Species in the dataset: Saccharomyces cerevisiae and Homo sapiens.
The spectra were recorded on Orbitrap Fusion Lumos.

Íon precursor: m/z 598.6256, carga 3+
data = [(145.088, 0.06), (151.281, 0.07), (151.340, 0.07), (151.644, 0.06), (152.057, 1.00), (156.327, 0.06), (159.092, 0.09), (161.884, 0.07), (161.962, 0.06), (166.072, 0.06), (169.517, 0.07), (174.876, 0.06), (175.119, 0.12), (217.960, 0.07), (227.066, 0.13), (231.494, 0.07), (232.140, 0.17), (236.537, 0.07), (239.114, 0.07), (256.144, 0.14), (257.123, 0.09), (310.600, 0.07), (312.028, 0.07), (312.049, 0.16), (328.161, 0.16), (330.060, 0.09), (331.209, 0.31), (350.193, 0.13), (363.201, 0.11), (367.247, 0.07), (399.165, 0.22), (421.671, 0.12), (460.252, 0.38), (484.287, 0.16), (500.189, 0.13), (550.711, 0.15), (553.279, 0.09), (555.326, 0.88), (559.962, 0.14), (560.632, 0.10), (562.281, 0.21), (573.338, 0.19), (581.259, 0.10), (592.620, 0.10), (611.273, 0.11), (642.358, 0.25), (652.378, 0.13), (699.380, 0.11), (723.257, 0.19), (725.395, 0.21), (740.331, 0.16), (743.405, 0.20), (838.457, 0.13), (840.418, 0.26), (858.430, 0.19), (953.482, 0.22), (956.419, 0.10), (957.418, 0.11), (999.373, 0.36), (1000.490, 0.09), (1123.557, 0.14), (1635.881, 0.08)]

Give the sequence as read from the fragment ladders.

Precursor: m/z 598.6256; charge: 3+; neutral mass: 1792.855 Da.

The y-ion series, read from the C-terminus, with a start of 19.018 (water plus a proton):
y1 175.119: +156.101 = R
y2 232.140: +57.021 = G
y3 331.209: +99.069 = V
y4 460.252: +129.043 = E
y5 573.338: +113.086 = L/I
y6 740.331: +166.993 = S(+79.97)
Step from the final y ion to the whole peptide (MH+): 1053.53 = a gap (residues unknown)

b ions read from the N-terminal end; the starting point is a proton (1.007):
b(n) 484.287: +483.280 = a gap (residues unknown)
b(n) 555.326: +71.039 = A
b(n) 652.378: +97.052 = P
b(n) 838.457: +186.079 = W
b(n) 953.482: +115.025 = D

The complement of y 740.331 lies 101.06 from b 953.482: T

What the steps support is <gap 483.280>APWDTS[Phospho]LEVGR; they leave the rest open. Each L may be isoleucine.

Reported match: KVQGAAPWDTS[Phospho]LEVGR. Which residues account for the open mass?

KVQGA accounts for the 483.280 gap (calc. 483.281).
Its calculated mass is 1792.851 Da, and the precursor gives 1792.855.

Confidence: 98%
Fragment ions: 159.092 imm. W, 175.119 y1, 232.140 y2, 257.123 QGA internal, 328.161 QGAA internal, 331.209 y3, 399.165 PWD internal, 460.252 y4, 484.287 b5, 555.326 b6, 562.281 b11-H3PO4++, 573.338 y5, 592.620 prec-H2O+++, 611.273 b11++, 642.358 y6-H3PO4, 652.378 b7, 740.331 y6, 743.405 y7-H3PO4, 838.457 b8, 858.430 y8-H3PO4, 953.482 b9, 1123.557 b11-H3PO4